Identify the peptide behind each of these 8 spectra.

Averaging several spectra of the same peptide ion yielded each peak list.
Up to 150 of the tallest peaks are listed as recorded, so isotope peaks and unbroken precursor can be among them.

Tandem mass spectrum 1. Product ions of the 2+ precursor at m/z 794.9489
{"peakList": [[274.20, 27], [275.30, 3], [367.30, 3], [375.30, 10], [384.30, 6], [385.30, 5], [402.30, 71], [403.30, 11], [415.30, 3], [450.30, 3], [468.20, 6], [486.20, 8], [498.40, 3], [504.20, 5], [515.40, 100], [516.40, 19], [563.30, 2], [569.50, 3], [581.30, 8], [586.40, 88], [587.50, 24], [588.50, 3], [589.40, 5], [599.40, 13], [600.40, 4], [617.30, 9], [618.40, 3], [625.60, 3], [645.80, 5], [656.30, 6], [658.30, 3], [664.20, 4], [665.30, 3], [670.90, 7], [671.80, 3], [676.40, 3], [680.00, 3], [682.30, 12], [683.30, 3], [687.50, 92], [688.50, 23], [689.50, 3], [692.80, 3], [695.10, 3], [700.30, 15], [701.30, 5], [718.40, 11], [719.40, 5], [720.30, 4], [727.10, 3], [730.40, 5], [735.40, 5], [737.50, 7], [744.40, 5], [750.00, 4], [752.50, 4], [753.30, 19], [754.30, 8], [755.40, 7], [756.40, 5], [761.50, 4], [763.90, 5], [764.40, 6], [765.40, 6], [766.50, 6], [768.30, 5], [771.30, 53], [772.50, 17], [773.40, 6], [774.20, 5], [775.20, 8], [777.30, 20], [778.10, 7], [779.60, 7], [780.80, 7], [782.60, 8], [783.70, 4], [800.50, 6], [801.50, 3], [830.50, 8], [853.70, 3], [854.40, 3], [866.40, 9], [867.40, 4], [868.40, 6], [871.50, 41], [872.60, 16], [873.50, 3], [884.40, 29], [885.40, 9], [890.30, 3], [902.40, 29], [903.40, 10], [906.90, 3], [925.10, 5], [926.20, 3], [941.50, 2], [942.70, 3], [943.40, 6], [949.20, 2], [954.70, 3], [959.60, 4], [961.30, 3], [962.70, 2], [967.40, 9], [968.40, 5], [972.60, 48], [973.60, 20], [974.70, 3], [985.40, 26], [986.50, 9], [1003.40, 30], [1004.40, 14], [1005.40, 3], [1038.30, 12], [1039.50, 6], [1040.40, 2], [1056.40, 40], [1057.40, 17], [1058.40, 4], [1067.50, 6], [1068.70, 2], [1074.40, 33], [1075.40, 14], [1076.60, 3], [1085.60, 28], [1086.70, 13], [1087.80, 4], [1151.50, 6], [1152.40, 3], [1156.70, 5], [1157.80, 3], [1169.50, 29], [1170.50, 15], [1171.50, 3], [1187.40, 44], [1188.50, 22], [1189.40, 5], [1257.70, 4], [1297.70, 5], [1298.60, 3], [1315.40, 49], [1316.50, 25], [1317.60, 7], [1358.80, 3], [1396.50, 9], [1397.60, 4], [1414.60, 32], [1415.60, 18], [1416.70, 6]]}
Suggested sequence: TETTALTAITALQVR (prob. 0.99)
Marked peaks: 274.20 y2, 402.30 y3, 403.30 y3 isotope, 486.20 b5-H2O, 504.20 b5, 515.40 y4, 516.40 y4 isotope, 586.40 y5, 587.50 y5 isotope, 599.40 b6-H2O, 600.40 b6-H2O isotope, 617.30 b6, 618.40 b6 isotope, 687.50 y6, 688.50 y6 isotope, 700.30 b7-H2O, 701.30 b7-H2O isotope, 718.40 b7, 719.40 b7 isotope, 771.30 b8-H2O, 800.50 y7, 801.50 y7 isotope, 871.50 y8, 872.60 y8 isotope, 884.40 b9-H2O, 885.40 b9-H2O isotope, 902.40 b9, 903.40 b9 isotope, 972.60 y9, 973.60 y9 isotope, 985.40 b10-H2O, 986.50 b10-H2O isotope, 1003.40 b10, 1004.40 b10 isotope, 1056.40 b11-H2O, 1057.40 b11-H2O isotope, 1074.40 b11, 1075.40 b11 isotope, 1085.60 y10, 1086.70 y10 isotope, 1156.70 y11, 1157.80 y11 isotope, 1169.50 b12-H2O, 1170.50 b12-H2O isotope, 1187.40 b12, 1188.50 b12 isotope, 1257.70 y12, 1297.70 b13-H2O, 1358.80 y13, 1414.60 b14, 1415.60 b14 isotope

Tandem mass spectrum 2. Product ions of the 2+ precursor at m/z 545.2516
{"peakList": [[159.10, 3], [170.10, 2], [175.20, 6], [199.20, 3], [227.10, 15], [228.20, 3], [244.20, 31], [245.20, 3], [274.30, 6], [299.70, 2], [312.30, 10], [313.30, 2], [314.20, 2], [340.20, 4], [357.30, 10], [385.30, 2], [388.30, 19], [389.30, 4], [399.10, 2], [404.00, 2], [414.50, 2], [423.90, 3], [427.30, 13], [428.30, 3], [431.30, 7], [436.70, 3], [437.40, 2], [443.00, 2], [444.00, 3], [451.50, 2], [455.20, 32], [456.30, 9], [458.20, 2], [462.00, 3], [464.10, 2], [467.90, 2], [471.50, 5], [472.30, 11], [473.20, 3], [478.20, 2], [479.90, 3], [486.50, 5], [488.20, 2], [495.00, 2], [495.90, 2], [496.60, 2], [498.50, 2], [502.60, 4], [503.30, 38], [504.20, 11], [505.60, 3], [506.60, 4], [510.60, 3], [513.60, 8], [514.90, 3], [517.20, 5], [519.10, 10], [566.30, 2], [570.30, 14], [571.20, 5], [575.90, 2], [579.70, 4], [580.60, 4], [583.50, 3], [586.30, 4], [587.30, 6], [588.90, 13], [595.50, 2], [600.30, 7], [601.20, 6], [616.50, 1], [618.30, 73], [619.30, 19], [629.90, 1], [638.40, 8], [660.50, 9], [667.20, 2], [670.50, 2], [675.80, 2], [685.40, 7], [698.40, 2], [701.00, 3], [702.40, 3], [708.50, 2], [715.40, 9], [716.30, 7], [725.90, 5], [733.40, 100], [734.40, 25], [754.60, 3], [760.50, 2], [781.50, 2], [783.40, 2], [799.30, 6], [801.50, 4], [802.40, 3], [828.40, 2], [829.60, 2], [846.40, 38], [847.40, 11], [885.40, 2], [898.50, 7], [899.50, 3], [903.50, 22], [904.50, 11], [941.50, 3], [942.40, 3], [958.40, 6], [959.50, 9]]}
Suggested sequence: WGIDDDNVR (prob. 0.99)
Marked peaks: 175.20 y1, 244.20 b2, 274.30 y2, 357.30 b3, 388.30 y3, 389.30 y3 isotope, 472.30 b4, 473.20 b4 isotope, 503.30 y4, 504.20 y4 isotope, 587.30 b5, 600.30 y5-H2O, 618.30 y5, 619.30 y5 isotope, 702.40 b6, 715.40 y6-H2O, 733.40 y6, 734.40 y6 isotope, 846.40 y7, 847.40 y7 isotope, 898.50 b8-NH3, 899.50 b8-NH3 isotope, 903.50 y8, 904.50 y8 isotope

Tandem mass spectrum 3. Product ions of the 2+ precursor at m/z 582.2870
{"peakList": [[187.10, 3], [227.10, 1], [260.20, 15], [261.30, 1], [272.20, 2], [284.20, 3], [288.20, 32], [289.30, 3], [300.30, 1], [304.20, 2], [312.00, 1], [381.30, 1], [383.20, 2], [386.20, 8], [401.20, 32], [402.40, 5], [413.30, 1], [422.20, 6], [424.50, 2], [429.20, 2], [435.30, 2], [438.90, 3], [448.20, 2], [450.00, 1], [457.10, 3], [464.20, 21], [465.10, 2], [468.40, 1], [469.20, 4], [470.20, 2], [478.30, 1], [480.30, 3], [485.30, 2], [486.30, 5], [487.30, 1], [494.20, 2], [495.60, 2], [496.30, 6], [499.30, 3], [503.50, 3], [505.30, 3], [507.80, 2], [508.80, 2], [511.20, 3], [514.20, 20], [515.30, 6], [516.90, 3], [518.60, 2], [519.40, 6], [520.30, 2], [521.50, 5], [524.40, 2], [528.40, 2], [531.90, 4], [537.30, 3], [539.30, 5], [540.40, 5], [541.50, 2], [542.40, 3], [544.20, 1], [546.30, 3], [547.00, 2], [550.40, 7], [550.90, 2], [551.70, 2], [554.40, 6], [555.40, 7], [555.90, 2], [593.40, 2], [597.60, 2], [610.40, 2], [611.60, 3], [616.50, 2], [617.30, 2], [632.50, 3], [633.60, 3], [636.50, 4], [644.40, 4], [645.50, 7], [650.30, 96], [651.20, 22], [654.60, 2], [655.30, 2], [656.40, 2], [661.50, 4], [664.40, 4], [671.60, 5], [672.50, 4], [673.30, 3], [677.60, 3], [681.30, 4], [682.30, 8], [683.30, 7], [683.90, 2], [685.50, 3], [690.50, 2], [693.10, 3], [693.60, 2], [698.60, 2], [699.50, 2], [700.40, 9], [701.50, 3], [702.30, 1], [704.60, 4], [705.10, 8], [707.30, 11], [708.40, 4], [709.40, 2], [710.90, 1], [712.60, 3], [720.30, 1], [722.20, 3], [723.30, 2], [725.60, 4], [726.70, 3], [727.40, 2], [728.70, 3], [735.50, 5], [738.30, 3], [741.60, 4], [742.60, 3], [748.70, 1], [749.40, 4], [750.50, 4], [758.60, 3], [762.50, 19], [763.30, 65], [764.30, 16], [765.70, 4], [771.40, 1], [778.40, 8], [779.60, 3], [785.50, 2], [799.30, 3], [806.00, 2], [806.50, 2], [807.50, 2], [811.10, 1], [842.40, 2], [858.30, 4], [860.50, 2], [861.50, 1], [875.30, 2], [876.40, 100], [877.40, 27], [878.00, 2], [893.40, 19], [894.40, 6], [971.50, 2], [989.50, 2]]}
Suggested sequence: TWLLWC(cam)ER (prob. 0.99)
Marked peaks: 260.20 a2, 288.20 b2, 304.20 y2, 401.20 b3, 402.40 b3 isotope, 464.20 y3, 465.10 y3 isotope, 496.30 b4-H2O, 514.20 b4, 515.30 b4 isotope, 650.30 y4, 651.20 y4 isotope, 682.30 b5-H2O, 700.40 b5, 701.50 b5 isotope, 763.30 y5, 764.30 y5 isotope, 860.50 b6, 861.50 b6 isotope, 876.40 y6, 877.40 y6 isotope, 989.50 b7

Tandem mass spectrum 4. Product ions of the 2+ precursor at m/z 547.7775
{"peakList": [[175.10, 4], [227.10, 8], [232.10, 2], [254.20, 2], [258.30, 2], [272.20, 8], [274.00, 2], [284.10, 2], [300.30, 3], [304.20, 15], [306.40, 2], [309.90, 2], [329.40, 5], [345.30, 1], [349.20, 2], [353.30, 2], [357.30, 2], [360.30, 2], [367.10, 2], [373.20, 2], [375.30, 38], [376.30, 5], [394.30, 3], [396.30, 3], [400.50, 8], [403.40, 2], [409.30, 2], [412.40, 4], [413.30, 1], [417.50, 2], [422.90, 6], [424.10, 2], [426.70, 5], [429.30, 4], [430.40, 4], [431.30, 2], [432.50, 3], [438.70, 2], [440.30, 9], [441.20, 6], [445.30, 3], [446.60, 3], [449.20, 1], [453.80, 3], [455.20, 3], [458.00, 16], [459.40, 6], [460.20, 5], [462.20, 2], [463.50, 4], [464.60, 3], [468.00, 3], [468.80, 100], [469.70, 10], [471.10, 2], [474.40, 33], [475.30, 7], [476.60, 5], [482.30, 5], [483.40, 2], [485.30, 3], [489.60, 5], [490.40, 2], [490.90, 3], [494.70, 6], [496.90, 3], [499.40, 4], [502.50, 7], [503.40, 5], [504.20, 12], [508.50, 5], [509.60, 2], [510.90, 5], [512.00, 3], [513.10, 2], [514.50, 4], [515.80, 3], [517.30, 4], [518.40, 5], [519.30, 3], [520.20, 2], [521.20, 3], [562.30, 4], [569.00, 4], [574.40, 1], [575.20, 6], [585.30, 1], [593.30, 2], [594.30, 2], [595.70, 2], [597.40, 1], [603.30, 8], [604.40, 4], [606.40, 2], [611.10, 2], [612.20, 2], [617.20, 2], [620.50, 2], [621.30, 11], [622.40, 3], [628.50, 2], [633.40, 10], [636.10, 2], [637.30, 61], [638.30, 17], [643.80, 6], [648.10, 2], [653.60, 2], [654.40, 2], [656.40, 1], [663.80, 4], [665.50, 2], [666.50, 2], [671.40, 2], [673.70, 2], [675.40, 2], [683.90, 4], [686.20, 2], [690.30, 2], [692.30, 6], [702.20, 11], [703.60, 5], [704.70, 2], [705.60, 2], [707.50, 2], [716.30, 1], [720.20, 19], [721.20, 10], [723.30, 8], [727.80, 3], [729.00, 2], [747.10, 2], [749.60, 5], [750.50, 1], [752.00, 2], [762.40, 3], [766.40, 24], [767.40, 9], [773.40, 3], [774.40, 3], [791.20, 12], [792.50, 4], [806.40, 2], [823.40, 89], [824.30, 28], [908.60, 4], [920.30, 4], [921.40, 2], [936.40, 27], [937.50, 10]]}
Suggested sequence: SALGEYVAER (prob. 0.99)
Marked peaks: 175.10 y1, 254.20 b3-H2O, 272.20 b3, 304.20 y2, 375.30 y3, 376.30 y3 isotope, 440.30 b5-H2O, 458.00 b5, 468.80 y8^2, 474.40 y4, 475.30 y4 isotope, 504.20 y9^2, 603.30 b6-H2O, 604.40 b6-H2O isotope, 621.30 b6, 622.40 b6 isotope, 637.30 y5, 638.30 y5 isotope, 720.20 b7, 721.20 b7 isotope, 766.40 y6, 767.40 y6 isotope, 773.40 b8-H2O, 791.20 b8, 823.40 y7, 824.30 y7 isotope, 936.40 y8, 937.50 y8 isotope

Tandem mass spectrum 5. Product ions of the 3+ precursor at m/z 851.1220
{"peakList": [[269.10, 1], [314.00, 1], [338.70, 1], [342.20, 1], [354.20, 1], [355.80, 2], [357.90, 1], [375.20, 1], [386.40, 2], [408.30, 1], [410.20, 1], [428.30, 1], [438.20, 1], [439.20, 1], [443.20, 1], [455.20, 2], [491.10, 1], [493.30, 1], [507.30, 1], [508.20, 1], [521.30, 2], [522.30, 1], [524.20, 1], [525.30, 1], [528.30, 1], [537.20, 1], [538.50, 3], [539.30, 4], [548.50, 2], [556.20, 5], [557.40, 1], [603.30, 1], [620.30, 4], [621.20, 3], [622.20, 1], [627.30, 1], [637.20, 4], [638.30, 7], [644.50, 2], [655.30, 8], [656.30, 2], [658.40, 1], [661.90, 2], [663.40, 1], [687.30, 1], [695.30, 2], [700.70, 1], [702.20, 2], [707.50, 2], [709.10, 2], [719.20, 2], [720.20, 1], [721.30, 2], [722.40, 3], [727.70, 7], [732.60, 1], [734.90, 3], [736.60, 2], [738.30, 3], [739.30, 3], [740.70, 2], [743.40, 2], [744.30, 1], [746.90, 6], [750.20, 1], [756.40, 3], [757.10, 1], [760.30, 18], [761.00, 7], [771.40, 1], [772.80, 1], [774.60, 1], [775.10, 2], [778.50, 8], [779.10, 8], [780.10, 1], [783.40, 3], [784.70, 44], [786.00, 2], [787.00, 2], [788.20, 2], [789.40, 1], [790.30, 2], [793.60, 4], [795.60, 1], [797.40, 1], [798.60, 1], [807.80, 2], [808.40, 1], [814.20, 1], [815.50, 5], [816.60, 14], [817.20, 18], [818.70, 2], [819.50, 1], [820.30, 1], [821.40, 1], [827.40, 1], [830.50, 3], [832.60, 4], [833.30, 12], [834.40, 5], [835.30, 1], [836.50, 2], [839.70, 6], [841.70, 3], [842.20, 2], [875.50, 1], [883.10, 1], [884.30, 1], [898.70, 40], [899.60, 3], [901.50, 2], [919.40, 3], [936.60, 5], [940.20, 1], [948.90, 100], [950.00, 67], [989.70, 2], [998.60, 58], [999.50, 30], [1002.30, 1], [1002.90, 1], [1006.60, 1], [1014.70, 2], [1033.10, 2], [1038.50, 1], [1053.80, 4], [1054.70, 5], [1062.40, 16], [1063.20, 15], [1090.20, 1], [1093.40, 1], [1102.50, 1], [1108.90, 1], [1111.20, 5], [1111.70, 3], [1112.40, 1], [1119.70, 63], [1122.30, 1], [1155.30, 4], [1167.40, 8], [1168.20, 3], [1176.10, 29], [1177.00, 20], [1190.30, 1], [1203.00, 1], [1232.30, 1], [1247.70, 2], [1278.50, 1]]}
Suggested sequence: TVINQVTYLPIASEVTDVNRYR (prob. 0.90)
Marked peaks: 556.20 b5, 756.40 b7, 760.30 y13^2, 778.50 y20-H2O^3, 784.70 y20^3, 817.20 y14^2, 898.70 y15^2, 919.40 b8, 948.90 y16^2, 998.60 y17^2, 1062.40 y18^2, 1119.70 y19^2, 1167.40 y20-H2O^2, 1176.10 y20^2

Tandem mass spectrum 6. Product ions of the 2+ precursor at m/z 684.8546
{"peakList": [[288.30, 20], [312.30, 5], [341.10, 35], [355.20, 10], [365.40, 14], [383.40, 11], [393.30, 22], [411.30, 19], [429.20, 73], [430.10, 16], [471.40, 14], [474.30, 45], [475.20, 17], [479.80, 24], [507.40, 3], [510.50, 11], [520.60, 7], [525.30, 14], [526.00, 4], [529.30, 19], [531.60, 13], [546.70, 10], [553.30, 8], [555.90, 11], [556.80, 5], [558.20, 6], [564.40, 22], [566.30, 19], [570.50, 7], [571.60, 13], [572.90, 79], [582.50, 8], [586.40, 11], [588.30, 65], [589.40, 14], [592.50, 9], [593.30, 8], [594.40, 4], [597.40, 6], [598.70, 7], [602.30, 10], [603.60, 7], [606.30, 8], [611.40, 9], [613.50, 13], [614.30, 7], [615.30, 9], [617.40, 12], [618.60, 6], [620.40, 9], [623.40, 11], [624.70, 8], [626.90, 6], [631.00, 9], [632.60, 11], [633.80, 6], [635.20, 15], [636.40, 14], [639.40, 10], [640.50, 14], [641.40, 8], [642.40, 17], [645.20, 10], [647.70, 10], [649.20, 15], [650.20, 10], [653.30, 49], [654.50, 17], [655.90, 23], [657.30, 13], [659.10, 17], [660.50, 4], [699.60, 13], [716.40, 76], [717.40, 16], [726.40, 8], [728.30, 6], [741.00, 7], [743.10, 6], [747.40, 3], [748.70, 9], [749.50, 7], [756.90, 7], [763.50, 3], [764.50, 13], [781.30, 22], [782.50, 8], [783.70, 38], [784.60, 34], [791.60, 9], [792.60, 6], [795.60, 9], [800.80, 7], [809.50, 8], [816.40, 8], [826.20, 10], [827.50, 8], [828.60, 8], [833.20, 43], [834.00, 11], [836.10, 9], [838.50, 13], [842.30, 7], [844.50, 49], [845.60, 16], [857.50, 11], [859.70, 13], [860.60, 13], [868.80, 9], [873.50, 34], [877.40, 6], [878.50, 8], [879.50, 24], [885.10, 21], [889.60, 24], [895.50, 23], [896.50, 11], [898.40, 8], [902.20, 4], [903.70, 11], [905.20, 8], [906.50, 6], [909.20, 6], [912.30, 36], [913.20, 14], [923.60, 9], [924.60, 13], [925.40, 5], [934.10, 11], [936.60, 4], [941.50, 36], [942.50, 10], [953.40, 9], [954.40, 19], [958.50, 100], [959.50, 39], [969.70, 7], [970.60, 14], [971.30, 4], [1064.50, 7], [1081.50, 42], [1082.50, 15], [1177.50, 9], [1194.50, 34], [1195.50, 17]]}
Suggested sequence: Q(pyro)LSVNQQNWLR (prob. 0.99)
Marked peaks: 288.30 y2, 312.30 b3, 393.30 b4-H2O, 411.30 b4, 474.30 y3, 475.20 y3 isotope, 507.40 b5-H2O, 525.30 b5, 572.90 y9^2, 588.30 y4, 589.40 y4 isotope, 653.30 b6, 716.40 y5, 717.40 y5 isotope, 763.50 b7-H2O, 781.30 b7, 844.50 y6, 845.60 y6 isotope, 877.40 b8-H2O, 878.50 b8-NH3, 895.50 b8, 896.50 b8 isotope, 958.50 y7, 959.50 y7 isotope, 1064.50 b9-NH3, 1081.50 b9, 1082.50 b9 isotope, 1194.50 b10, 1195.50 b10 isotope

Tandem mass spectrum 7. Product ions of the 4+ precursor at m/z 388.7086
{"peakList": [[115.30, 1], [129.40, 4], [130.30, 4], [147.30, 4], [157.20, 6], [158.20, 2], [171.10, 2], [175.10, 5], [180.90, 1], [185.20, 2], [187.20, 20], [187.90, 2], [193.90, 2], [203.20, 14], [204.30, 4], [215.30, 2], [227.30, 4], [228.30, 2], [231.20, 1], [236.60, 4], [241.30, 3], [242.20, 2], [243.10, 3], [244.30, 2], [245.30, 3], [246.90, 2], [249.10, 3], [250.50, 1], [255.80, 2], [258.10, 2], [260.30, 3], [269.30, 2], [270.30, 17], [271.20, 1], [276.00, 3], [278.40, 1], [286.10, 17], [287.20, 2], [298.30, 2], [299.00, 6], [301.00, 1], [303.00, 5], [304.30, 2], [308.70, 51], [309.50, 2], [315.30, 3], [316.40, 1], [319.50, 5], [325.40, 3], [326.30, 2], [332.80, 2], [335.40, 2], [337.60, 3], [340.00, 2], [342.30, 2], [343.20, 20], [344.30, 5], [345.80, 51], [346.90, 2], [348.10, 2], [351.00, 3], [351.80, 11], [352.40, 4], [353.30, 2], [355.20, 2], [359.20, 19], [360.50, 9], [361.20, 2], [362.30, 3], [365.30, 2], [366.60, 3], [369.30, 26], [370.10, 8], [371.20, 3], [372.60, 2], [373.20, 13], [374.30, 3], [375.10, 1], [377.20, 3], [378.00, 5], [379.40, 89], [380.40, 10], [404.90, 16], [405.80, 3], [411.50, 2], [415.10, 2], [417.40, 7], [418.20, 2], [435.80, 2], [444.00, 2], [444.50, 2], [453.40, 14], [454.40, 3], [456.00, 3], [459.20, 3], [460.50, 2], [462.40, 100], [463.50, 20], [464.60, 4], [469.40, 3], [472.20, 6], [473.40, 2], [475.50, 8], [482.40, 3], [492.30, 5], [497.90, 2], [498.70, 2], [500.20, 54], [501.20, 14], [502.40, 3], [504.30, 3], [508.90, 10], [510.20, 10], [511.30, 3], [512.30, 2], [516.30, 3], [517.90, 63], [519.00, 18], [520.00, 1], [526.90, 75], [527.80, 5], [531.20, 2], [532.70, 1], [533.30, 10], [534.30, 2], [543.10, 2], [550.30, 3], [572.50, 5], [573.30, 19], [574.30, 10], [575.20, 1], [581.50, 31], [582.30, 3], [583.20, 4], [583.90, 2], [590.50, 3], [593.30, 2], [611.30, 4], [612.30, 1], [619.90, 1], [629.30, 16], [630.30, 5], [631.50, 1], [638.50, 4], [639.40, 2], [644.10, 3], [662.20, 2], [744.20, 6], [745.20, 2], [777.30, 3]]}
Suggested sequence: RETLEDAVKHPEK (prob. 0.99)
Marked peaks: 187.20 y3^2, 270.30 y7^3, 286.10 b2, 308.70 y8^3, 351.80 y9^3, 359.20 a3, 369.30 y6^2 or b3-H2O, 373.20 y3, 374.30 y3 isotope, 404.90 y7^2, 453.40 y8-H2O^2, 462.40 y8^2, 500.20 b4, 501.20 b4 isotope, 510.20 y4, 511.30 y4 isotope, 517.90 y9-H2O^2, 526.90 y9^2, 581.50 b10-H2O^2, 629.30 b5, 630.30 b5 isotope

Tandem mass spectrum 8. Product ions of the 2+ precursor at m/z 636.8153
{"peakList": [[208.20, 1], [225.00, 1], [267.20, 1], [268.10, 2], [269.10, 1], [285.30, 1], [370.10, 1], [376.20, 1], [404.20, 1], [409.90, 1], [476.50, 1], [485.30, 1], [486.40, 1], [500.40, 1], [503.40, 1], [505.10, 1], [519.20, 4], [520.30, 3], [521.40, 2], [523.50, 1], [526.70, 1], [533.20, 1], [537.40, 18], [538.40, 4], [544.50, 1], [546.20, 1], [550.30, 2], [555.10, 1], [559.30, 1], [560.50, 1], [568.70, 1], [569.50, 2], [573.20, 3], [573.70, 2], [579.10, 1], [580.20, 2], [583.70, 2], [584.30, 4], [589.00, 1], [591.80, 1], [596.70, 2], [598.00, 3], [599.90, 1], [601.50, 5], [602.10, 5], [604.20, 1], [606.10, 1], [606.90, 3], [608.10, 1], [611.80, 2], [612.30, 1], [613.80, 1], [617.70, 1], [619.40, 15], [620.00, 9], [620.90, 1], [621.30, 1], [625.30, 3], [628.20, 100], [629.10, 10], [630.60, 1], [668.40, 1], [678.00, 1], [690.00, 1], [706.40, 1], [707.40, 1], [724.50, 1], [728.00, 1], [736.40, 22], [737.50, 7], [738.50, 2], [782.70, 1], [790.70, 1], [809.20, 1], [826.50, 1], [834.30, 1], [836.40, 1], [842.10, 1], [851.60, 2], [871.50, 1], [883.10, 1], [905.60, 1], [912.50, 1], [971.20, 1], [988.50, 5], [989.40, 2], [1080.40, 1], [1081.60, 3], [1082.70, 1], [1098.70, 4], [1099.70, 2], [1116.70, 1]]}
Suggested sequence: QRHDWFVER (prob. 0.99)
Marked peaks: 519.20 b4-H2O, 537.40 b4, 538.40 b4 isotope, 573.20 y8^2, 628.20 precursor-H2O^2, 736.40 y5, 737.50 y5 isotope, 988.50 y7, 989.40 y7 isotope, 1081.60 b8-NH3, 1082.70 b8-NH3 isotope, 1098.70 b8, 1099.70 b8 isotope

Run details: Organism: Escherichia coli. Fragmentation technique: CID. Low-resolution MS/MS; allow 0.5 m/z on fragment masses.